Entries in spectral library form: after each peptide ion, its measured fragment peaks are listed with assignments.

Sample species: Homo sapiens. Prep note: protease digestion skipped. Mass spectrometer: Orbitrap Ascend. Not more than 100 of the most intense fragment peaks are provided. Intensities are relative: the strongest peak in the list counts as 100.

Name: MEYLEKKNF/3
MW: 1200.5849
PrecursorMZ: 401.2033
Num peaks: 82
110.0713 15
120.0808 61 imm F
121.0647 7
129.1024 33
136.0758 100 imm Y
189.0888 10
207.1129 55
212.1395 96
212.1534 7
229.0157 10
233.0954 13 a2
240.1339 8
247.1079 12
249.1598 12
257.1979 5
259.1170 6
261.0914 5 b2
265.1188 28
275.1036 6
275.1262 3
280.1293 4 y2
288.2039 4
293.1172 4
299.1266 3
301.1246 3
301.1436 9
301.1794 3
309.1331 9
311.1277 5
319.0993 3
319.1552 7
323.1494 5
329.1190 6
329.1394 5
329.1761 6
330.1519 3
331.1650 18
337.1465 8
339.1234 6
339.2193 15
347.1289 6
347.1500 15
347.1856 9
355.1563 7
356.2455 14
365.1408 31
366.1636 7
375.1401 12
383.0746 6
383.1147 29
383.1524 48
383.2171 5
383.2628 4
384.2388 9
385.2009 5
388.1873 4
408.2253 9 y3
413.2139 7
415.2252 69
421.2970 9
423.2174 5
444.2349 4
453.2388 9
471.2167 7
471.2583 9 y7++
500.2823 7 int. EKKN
518.7573 4 b8++
519.2344 32 b4-H2O
535.2621 5
535.7745 6 y8++
536.3193 15 y4
544.2712 4
647.3495 5 y5-H2O
648.3344 6 y5-NH3
665.3619 16 y5
687.3576 10
776.4321 5
778.4482 30 y6
815.4257 4
825.4263 7
933.3315 5
1052.5422 37 y8-H2O
Certainty: 0.99

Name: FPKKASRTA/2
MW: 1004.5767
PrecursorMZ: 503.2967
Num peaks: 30
120.0808 2 imm F
129.1023 4
149.0450 14
167.0558 1
217.1334 3 a2
221.0842 6
226.1552 2
245.1291 1 b2
281.0513 47
299.0618 14
326.9667 3
341.0184 5
344.9759 5
359.0277 3
389.6941 5
415.0370 19
429.7961 1
434.2367 1 y4
438.2217 2
467.7776 2
478.7369 2
493.7407 2
505.2727 8 y5
633.3677 15 y6
744.4374 3 y7-NH3
761.4637 22 y7
858.5193 23 y8
875.4420 1
987.5726 8
1005.5855 100 prec
Certainty: 0.99

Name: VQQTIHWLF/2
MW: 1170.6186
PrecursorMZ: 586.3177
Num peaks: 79
110.0712 11 imm H
113.0600 10
117.1025 20
120.0808 100 imm F
126.6098 5
129.1024 16
130.0652 22
132.0809 8
136.0619 9
136.0757 51
145.1236 5
145.4572 6
152.0569 17
155.0707 15
159.0918 59 imm W
166.0863 45 y1
168.8216 6
177.1125 17
184.0739 13
185.0932 7
188.0711 15
194.0815 14
200.1403 12 a2
205.0977 9
211.1081 37 b2-NH3
220.0454 6
221.0924 10
221.1286 7
223.1068 8
228.1345 55 b2
239.1495 12
249.1591 39
265.1641 77
272.1764 20
277.1192 7
277.1548 9
279.1706 12 y2
324.1462 14
327.2028 9
335.1384 8
352.1976 14 int. TIH
356.1937 7 b3
375.2003 9
388.6976 8
409.1516 8
429.7173 9
437.2320 17 int. IHW
445.2349 8
447.2359 15 b7++
463.2300 14
480.2560 12 int. QTIH
489.7806 21
490.0087 8
528.2750 8 y8-NH3++
538.2780 12 int. TIHW
591.2874 15
602.3088 24 y4
648.3243 13
649.3131 13
666.3357 21
707.3863 24 b6
730.3704 23
761.4053 10
762.3941 18
779.4196 54
792.5422 10
816.4423 20 y6
828.9495 22
871.4196 12
874.5157 21
890.4561 25
893.4534 26
926.4896 26 y7-H2O
927.4786 38 y7-NH3
944.5007 41 y7
958.0254 11
1005.5591 18
1006.5519 24 b8
1055.5360 16 y8-NH3
Certainty: 0.99

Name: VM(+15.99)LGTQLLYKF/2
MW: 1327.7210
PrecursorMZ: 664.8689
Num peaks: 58
120.0810 12 imm F
129.1023 28
131.0700 4
133.0860 35
136.0758 18 imm Y
137.0604 4
155.0704 5
155.1177 3
159.0920 9
166.0864 100 y1
166.2552 5
177.1122 8
183.1129 6 b2-CH4SO
184.0740 8
188.0707 40
195.1227 5
205.0977 10
223.1085 5
230.0858 6
233.1314 7 int. M(+15.99)L-CO
239.1491 6
247.1111 30 b2
261.1277 5 int. M(+15.99)L
274.1186 8
277.1545 6 y2-NH3
283.1758 7
287.1502 5
292.1655 22 int. YK
294.1810 22 y2
327.2003 6
349.5226 4
360.1954 6 b3
415.2515 5
457.2436 11 y3
513.3022 9
570.3279 6 y4
582.3336 5 b10++
586.1053 6
610.2939 5
621.2251 14
626.3846 6
631.3419 6
647.2435 5
649.3726 5
683.4177 5 y5
726.4203 5
734.3120 9
738.9472 5
756.4214 5
913.5270 6
969.5341 27 y8
1011.4161 21
1082.6285 60 y9
1096.5204 8
1125.5007 8
1229.6680 8 y10
1230.6423 9
1329.1111 7
Certainty: 0.99